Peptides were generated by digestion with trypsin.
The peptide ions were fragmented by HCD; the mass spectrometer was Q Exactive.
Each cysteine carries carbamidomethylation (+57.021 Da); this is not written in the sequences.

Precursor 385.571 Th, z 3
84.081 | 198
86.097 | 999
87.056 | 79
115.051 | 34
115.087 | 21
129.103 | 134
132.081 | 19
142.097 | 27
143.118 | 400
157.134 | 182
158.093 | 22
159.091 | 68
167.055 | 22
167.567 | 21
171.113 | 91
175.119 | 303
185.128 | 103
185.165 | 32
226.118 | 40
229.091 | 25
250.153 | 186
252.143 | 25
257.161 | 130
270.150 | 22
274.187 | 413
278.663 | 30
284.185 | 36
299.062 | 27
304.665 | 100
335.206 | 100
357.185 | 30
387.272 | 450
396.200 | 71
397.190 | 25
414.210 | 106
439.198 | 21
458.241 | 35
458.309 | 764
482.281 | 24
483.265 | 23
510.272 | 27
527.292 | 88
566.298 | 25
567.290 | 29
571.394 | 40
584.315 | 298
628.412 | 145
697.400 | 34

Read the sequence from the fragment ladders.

The precursor's neutral mass is 1153.691 Da, given m/z 385.571 and charge 3+.

Reading from the C-terminal end, the y series starts at water plus a proton (19.018):
y1 175.119: +156.101 = R
y2 274.187: +99.068 = V
y3 387.272: +113.085 = L/I
y4 458.309: +71.037 = A
y5 571.394: +113.085 = L/I
y6 628.412: +57.018 = G
From: last y ion; to: whole peptide (MH+); difference: 526.29 = a gap of unknown composition

Reading the b ions from the N-terminus, with a proton (1.007) as the start:
b ion 115.051: +114.044 = perhaps N, or G + G
b ion 229.091: +114.040 = N
b ion 357.185: +128.094 = K
b ion 414.210: +57.025 = G
b ion 527.292: +113.082 = L/I
b ion 584.315: +57.023 = G
b ion 697.400: +113.085 = L/I

Result: {114.044}NKGLGLALVR, incomplete where a mass is shown. Read L as L or I.

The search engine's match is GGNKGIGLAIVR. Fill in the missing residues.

The gap of 114.044 is GG, calculated 114.043.
Peptide mass: 1153.693 Da (calculated).

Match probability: 99%
Labelled peaks:
immonium K-NH3	84.081
immonium L/I	86.097
a2	87.056
b2	115.051
internal-GI-CO	143.118
internal-LA-CO	157.134
y1-NH3	158.093
internal-GI	171.113
y1	175.119
internal-LA	185.128
b3	229.091
y2-NH3	257.161
y2	274.187
b4	357.185
y3	387.272
b5-H2O	396.200
b5	414.210
y4	458.309
b11-NH3++	482.281
b6-NH3	510.272
b6	527.292
b7-NH3	567.290
y5	571.394
b7	584.315
y6	628.412
b8	697.400